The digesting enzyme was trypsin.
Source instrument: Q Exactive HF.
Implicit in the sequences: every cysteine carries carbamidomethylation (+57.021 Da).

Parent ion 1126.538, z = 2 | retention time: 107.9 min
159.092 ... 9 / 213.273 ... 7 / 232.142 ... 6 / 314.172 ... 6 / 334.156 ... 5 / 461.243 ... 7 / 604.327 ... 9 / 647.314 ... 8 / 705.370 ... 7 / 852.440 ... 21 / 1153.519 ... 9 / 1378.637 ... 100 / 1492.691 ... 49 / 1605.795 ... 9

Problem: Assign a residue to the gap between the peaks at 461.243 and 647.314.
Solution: The spacing of 186.071 matches tryptophan (W), whose residue mass is 186.079.

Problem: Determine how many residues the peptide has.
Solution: 20 amino acid residues.

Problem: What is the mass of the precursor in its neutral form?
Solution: Taking the proton mass 1.00728 off the m/z and then multiplying by 2 gives 2251.061 Da.

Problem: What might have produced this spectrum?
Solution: LAEFWLNPQGEDFTGPFAGR
How sure: 99%

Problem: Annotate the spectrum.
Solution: 232.14 = y2+; 604.33 = y6+; 705.37 = y7+; 852.44 = y8+; 1153.52 = y11+; 1378.64 = y13+; 1492.69 = y14+; 1605.80 = y15+; 314.17 = b3+; 461.24 = b4+; 647.31 = b5+; 334.16 = int. FW; 159.09 = imm. W